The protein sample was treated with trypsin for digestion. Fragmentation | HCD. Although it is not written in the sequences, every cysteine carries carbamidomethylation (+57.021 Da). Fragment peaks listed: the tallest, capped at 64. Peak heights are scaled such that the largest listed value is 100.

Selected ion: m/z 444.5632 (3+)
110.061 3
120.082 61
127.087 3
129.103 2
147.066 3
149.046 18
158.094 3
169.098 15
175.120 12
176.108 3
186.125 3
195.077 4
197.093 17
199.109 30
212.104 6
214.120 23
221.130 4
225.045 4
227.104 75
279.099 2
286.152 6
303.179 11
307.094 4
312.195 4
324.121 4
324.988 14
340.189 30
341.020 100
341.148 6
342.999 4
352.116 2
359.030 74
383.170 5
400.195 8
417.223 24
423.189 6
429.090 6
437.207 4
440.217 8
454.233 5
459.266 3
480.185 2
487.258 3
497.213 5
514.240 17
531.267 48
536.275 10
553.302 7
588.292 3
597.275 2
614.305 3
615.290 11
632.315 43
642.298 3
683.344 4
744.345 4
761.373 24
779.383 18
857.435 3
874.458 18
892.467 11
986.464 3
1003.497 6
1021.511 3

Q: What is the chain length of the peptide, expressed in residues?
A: Residues: 11.

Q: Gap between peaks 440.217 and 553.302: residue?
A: A difference of 113.085 is observed; it matches leucine or isoleucine (L/I), residue mass 113.084.

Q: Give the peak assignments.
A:
* 227.104 = internal-PE
* 120.082 = imm F
* 531.267 = y4
* 632.315 = y5
* 340.189 = internal-PEI
* 199.109 = internal-PE-CO
* 761.373 = y6-H2O
* 417.223 = y3
* 214.120 = b2
* 874.458 = y7-H2O
* 779.383 = y6
* 197.093 = b2-NH3
* 514.240 = y4-NH3
* 175.120 = y1
* 615.290 = y5-NH3
* 303.179 = y2
* 892.467 = y7
* 536.275 = b5-NH3
* 400.195 = y3-NH3
* 440.217 = b4
* 553.302 = b5
* 286.152 = y2-NH3
* 423.189 = b4-NH3
* 1003.497 = y8-H2O
* 212.104 = internal-NP
* 341.148 = internal-NPE
* 454.233 = internal-NPEI
* 683.344 = b6-NH3
* 614.305 = y5-H2O
* 487.258 = internal-PEIF
* 1021.511 = y8
* 186.125 = a2
* 158.094 = y1-NH3

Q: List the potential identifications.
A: VNPEIFTNNQR
Match confidence: 99%
Not ruled out: none close